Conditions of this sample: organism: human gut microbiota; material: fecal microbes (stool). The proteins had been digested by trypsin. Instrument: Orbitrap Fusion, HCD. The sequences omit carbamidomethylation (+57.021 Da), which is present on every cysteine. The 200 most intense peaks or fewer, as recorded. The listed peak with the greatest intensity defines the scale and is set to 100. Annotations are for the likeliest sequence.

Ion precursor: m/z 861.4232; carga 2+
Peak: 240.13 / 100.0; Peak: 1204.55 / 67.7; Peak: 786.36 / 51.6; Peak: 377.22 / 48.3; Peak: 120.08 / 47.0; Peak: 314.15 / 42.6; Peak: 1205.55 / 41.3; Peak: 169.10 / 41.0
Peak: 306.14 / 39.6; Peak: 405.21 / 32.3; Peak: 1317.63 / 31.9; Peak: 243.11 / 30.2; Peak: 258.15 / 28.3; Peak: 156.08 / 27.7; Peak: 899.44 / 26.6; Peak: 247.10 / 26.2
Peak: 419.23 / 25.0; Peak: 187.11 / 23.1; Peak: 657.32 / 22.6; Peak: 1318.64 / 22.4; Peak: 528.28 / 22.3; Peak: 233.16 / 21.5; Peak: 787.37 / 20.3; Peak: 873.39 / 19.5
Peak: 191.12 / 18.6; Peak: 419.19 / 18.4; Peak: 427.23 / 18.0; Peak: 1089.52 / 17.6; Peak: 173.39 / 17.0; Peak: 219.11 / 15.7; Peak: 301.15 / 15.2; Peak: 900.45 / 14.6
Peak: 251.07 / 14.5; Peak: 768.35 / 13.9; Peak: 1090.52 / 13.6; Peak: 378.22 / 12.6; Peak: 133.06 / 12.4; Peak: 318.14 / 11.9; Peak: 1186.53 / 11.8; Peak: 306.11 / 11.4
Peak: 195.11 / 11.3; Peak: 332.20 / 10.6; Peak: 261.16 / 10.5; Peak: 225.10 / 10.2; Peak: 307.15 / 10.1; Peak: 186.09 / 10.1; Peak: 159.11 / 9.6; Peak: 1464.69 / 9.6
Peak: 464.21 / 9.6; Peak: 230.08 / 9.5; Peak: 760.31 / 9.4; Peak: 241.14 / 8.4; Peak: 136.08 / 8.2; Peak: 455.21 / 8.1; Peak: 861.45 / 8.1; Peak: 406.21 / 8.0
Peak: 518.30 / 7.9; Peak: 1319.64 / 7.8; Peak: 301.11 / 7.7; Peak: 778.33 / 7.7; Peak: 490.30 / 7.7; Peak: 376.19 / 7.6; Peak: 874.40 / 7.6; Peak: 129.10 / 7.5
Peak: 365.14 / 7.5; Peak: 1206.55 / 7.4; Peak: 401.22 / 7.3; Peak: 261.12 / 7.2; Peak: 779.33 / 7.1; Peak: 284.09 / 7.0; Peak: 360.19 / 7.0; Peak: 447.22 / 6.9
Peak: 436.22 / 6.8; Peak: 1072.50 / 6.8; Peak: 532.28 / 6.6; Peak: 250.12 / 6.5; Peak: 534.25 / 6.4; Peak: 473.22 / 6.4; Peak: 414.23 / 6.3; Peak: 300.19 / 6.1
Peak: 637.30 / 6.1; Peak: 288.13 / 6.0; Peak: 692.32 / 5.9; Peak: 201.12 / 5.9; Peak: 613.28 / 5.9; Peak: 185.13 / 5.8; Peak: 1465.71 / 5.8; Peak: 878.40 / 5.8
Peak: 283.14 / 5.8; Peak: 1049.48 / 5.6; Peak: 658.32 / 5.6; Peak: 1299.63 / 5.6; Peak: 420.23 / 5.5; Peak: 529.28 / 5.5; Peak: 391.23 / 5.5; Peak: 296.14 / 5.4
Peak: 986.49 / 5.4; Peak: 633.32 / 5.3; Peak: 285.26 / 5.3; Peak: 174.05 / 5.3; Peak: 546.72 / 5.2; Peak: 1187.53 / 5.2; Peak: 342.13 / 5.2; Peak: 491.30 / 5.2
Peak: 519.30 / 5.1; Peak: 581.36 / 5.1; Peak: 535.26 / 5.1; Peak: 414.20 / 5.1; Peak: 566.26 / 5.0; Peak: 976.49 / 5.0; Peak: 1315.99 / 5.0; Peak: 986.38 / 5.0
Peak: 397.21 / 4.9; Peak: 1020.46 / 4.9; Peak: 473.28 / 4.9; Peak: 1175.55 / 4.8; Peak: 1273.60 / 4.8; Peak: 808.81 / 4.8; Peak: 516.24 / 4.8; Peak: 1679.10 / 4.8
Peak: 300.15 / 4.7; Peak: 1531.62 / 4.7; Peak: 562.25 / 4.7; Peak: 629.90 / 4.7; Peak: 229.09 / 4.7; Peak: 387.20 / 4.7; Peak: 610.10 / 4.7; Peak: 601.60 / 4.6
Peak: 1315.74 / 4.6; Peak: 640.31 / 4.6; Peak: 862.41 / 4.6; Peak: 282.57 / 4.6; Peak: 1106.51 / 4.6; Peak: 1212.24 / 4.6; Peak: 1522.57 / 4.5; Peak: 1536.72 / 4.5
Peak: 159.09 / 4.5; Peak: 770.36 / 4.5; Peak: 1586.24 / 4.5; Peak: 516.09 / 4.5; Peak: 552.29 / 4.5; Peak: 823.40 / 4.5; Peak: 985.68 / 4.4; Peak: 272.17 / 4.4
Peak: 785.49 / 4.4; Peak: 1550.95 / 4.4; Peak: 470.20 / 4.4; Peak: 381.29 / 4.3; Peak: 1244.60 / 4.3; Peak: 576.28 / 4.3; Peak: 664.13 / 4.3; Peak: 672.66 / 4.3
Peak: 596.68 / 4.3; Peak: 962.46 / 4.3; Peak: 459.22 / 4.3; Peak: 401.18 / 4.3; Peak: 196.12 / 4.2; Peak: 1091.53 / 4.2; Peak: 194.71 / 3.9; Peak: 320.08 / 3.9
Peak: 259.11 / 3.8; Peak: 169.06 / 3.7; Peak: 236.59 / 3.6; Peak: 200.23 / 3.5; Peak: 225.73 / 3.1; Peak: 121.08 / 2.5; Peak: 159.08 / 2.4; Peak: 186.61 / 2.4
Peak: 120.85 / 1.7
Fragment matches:
m/z 120.08: immonium F
m/z 121.08: immonium F iso1
m/z 156.08: y1+
m/z 159.08: int. SA
m/z 159.09: immonium W
m/z 159.11: a2+
m/z 169.10: b2-H2O+
m/z 185.13: int. IA
m/z 187.11: b2+
m/z 191.12: int. AF-CO
m/z 219.11: int. AF
m/z 225.10: y2-H2O+
m/z 233.16: int. FI-CO
m/z 240.13: b3-H2O+
m/z 241.14: b3-H2O+ iso1
m/z 243.11: y2+
m/z 258.15: b3+
m/z 261.16: int. FI
m/z 288.13: int. SAF-H2O
m/z 296.14: y3-H2O+
m/z 306.11: int. DW[+3.9949]
m/z 306.14: int. SAF
m/z 307.15: int. SAF iso1
m/z 314.15: y3+
m/z 332.20: int. AFI
m/z 376.19: int. FID
m/z 377.22: a4+
m/z 378.22: a4+ iso1
m/z 387.20: b4-H2O+
m/z 405.21: b4+
m/z 406.21: b4+ iso1
m/z 419.19: int. IDW[+3.9949]
m/z 419.23: int. SAFI
m/z 420.23: int. SAFI iso1
m/z 427.23: y4+
m/z 447.22: int. AFID
m/z 473.22: int. IEET
m/z 490.30: a5+
m/z 491.30: a5+ iso1
m/z 518.30: b5+
m/z 519.30: b5+ iso1
m/z 528.28: y5+
m/z 529.28: y5+ iso1
m/z 532.28: int. IDW[+3.9949]I
m/z 562.25: int. W[+3.9949]IEE
m/z 566.26: int. FIDW[+3.9949]
m/z 633.32: b6+
m/z 657.32: y6+
m/z 658.32: y6+ iso1
m/z 768.35: y7-H2O+
m/z 786.36: y7+
m/z 787.37: y7+ iso1
m/z 823.40: b7+
m/z 899.44: y8+
m/z 900.45: y8+ iso1
m/z 1089.52: y9+
m/z 1090.52: y9+ iso1
m/z 1091.53: y9+ iso2
m/z 1186.53: y10-H2O+
m/z 1187.53: y10-H2O+ iso1
m/z 1204.55: y10+
m/z 1205.55: y10+ iso1
m/z 1206.55: y10+ iso2
m/z 1299.63: y11-H2O+
m/z 1317.63: y11+
m/z 1318.64: y11+ iso1
m/z 1319.64: y11+ iso2
m/z 1464.69: y12+
Assignment: VSAFIDW[+3.9949]IEETIASH
Confidence in the match: 90%
Modified residues: oxidation to kynurenine on W7; Formula: C78H116N18O26; Calculated mass: 1720.8308 Da; Intensity explained: 66%; Bond coverage: 13 of 14; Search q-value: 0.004; Measured neutral mass: 1720.832 Da; Order not fixed by the main ion series: V1-S2